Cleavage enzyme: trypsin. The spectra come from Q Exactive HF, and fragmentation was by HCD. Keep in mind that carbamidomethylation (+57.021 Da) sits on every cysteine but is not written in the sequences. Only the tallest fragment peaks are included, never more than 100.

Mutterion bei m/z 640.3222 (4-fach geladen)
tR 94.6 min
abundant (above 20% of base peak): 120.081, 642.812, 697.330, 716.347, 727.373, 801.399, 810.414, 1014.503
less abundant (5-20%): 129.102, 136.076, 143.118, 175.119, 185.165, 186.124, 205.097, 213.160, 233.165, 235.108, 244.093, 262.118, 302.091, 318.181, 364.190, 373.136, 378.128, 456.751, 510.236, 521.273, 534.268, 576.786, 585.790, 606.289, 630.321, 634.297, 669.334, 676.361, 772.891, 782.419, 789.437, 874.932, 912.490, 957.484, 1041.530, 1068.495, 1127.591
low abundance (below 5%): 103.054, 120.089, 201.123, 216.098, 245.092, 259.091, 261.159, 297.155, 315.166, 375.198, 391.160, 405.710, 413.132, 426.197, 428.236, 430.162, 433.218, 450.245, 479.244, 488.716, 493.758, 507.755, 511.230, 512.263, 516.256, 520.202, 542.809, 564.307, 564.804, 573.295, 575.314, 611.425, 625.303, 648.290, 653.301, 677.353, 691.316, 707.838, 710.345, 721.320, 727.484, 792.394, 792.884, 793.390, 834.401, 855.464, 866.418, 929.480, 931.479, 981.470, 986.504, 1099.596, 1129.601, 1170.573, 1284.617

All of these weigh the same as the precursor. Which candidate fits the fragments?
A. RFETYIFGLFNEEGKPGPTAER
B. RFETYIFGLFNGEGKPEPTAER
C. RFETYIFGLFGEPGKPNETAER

A
Matching the b and y ions to the spectrum gives 31 for A, 23 for B and 20 for C.

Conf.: 0.99
Marked peaks: 120.081 (immonium F), 136.076 (immonium Y), 175.119 (y1), 186.124 (int(GK)), 205.097 (int(FG)), 216.098 (int(NE-CO)), 233.165 (int(IF-CO)), 244.093 (int(NE)), 259.091 (int(EE)), 261.159 (int(IF)), 262.118 (int(FN)), 297.155 (int(EGK-H2O)), 315.166 (int(EGK)), 318.181 (int(IFG)), 364.190 (y7^2), 373.136 (int(NEE)), 375.198 (y3), 391.160 (int(FNE)), 405.710 (b6^2), 428.236 (y8^2), 433.218 (b3), 456.751 (y9^2), 479.244 (b7^2), 507.755 (b8^2), 512.263 (y10-H2O^2), 516.256 (b4-H2O), 520.202 (int(FNEE)), 521.273 (y10^2), 534.268 (b4), 573.295 (y5), 576.786 (y11-H2O^2), 585.790 (y11^2), 630.321 (y6), 634.297 (y12-NH3^2), 642.812 (y12^2), 669.334 (a5), 697.330 (b5), 707.838 (y13-NH3^2), 710.345 (y7-NH3), 716.347 (y13^2), 727.373 (y7), 772.891 (y14^2), 782.419 (a6), 792.884 (y15-NH3^2), 793.390 (b6-NH3), 801.399 (y15^2), 810.414 (b6), 855.464 (y8), 866.418 (y16-NH3^2), 874.932 (y16^2), 912.490 (y9), 931.479 (y17^2), 957.484 (b7), 986.504 (a8), 1014.503 (b8), 1041.530 (y10), 1099.596 (a9), 1127.591 (b9), 1170.573 (y11), 1284.617 (y12)